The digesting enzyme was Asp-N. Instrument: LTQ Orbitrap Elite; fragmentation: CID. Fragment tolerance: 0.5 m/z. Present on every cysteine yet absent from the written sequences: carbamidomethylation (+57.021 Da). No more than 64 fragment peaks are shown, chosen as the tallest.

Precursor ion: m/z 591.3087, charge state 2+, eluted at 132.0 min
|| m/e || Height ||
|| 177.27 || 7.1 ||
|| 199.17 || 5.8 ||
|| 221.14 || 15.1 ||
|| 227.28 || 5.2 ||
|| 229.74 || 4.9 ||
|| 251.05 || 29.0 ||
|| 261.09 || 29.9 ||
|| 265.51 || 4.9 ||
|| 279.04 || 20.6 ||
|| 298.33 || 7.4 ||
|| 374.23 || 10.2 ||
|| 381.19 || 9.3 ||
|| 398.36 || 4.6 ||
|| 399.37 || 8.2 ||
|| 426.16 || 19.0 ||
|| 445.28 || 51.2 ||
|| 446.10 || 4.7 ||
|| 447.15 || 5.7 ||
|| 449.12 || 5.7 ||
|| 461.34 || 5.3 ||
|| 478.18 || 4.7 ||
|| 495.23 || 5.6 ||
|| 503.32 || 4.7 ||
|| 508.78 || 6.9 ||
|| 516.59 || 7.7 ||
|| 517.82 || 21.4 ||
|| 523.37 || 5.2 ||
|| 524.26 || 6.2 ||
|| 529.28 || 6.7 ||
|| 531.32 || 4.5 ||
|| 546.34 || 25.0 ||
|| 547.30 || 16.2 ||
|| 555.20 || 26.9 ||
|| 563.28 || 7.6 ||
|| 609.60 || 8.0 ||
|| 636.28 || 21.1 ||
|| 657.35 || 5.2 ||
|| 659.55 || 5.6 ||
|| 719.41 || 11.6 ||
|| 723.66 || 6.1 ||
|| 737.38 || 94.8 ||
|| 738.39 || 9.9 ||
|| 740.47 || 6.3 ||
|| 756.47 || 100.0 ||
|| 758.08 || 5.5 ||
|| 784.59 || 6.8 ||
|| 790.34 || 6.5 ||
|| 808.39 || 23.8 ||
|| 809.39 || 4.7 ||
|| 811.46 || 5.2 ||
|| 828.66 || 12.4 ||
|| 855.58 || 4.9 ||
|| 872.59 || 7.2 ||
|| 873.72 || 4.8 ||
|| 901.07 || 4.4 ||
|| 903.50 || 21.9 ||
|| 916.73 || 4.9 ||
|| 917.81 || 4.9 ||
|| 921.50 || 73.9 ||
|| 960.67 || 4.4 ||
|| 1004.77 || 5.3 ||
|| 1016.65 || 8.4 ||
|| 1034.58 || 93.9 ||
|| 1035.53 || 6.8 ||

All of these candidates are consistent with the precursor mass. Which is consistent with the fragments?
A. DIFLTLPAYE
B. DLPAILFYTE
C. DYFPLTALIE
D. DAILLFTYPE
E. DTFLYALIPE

Answer: C (DYFPLTALIE). Matched fragment ions of the b and y series: 1 for A, 1 for B, 15 for C, 2 for D and 1 for E.

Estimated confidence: 99%
Fragment annotation: [(251.05, "a2"), (261.09, "b2-H2O or y2"), (279.04, "b2"), (374.23, "y3"), (426.16, "b3"), (445.28, "y4"), (446.10, "y4 M+1"), (495.23, "a4"), (546.34, "y5"), (636.28, "b5"), (719.41, "b6-H2O"), (737.38, "b6"), (756.47, "y7"), (790.34, "b7-H2O"), (808.39, "b7"), (809.39, "b7 M+1"), (903.50, "y8"), (921.50, "b8"), (1034.58, "b9"), (1035.53, "b9 M+1")]